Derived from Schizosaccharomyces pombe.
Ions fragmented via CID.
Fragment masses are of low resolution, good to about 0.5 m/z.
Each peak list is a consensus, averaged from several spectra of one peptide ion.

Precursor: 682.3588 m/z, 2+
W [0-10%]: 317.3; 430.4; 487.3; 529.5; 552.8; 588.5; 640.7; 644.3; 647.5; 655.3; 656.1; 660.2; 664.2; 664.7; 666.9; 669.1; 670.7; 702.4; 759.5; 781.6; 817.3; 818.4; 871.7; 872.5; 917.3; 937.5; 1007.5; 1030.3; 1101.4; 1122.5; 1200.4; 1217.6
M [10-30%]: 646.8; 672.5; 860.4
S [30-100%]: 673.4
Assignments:
| m/z | ion |
|---|---|
| 430.4 | y4 |
| 588.5 | b5-NH3 |
| 644.3 | y6 |
| 673.4 | precursor-H2O++ |
| 759.5 | y7 |
| 860.4 | y8 |
| 917.3 | b8-NH3 |
| 1007.5 | y9 |
| 1030.3 | b9-NH3 |
| 1101.4 | b10-NH3 |
| 1122.5 | y10 |
| 1200.4 | b11-NH3 |
Sequence: QIDFTDDVLAVK
Conf.: confident, 99%
Modifications: none; Calculated mass: 1362.7031 Da; Cleavages seen: 6 of 11; Source protein: Uncharacterized WD repeat-containing protein C3D6.12 (SPBC3D6.12, P87177); Taxon: Schizosaccharomyces pombe; Residues the ladder does not order: Q1-I2, D7-V8, L9-K12